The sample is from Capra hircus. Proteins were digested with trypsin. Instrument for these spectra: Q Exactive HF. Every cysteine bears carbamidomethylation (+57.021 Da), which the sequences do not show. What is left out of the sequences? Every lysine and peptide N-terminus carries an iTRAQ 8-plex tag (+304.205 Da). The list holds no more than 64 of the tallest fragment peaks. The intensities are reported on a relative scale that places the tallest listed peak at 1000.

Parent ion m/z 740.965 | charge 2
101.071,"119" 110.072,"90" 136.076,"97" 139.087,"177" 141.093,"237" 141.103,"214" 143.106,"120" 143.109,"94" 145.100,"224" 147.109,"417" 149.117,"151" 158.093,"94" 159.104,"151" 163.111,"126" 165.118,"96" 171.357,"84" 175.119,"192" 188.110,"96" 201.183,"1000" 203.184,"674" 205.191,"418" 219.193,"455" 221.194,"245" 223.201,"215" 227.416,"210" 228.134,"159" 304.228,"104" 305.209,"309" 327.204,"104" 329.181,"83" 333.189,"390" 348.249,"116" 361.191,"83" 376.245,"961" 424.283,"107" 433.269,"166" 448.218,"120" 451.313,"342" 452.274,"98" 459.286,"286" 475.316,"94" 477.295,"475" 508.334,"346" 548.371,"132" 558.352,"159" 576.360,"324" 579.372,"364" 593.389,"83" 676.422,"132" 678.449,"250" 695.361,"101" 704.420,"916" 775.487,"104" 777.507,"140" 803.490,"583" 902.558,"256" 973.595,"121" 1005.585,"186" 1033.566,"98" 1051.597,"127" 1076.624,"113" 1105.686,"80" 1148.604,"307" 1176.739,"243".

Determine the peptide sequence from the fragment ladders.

Neutral mass 1479.915 Da (precursor m/z 740.965, 2+).

In the y series, reading runs from the C-terminus and begins at water plus a proton (19.018):
y1 451.313: +432.295 = K(+304.21)
y2 508.334: +57.021 = G
y3 579.372: +71.038 = A
y4 678.449: +99.077 = V
y5 777.507: +99.058 = V
y? 1105.686: +328.179 = residues left unassigned
Delta (MH+ - last y): 375.24 = A with the terminal +304.21

b series | from N-terminus | start H+ (1.007):
b1 376.245: +375.238 = A with the terminal +304.21
b2 477.295: +101.050 = T
b3 576.360: +99.065 = V
b4 704.420: +128.060 = Q
b5 803.490: +99.070 = V
b6 902.558: +99.068 = V
b7 973.595: +71.037 = A
Subtracting water and the last b ion from MH+: 489.32 = a gap, perhaps G + K(+304.21)

The peptide in the match is ATVQVVAGK, at 1479.923 Da by calculation.

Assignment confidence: 0.99
Fragment ions:
- 101.071: Q immonium
- 228.134: int(VAG)
- 305.209: tag ion
- 327.204: int(VQV)
- 329.181: int(TVQ)
- 348.249: a1
- 376.245: b1
- 451.313: y1
- 459.286: b2-H2O
- 477.295: b2
- 508.334: y2
- 548.371: a3
- 558.352: b3-H2O
- 576.360: b3
- 579.372: y3
- 676.422: a4
- 678.449: y4
- 704.420: b4
- 777.507: y5
- 803.490: b5
- 902.558: b6
- 973.595: b7
- 1105.686: y8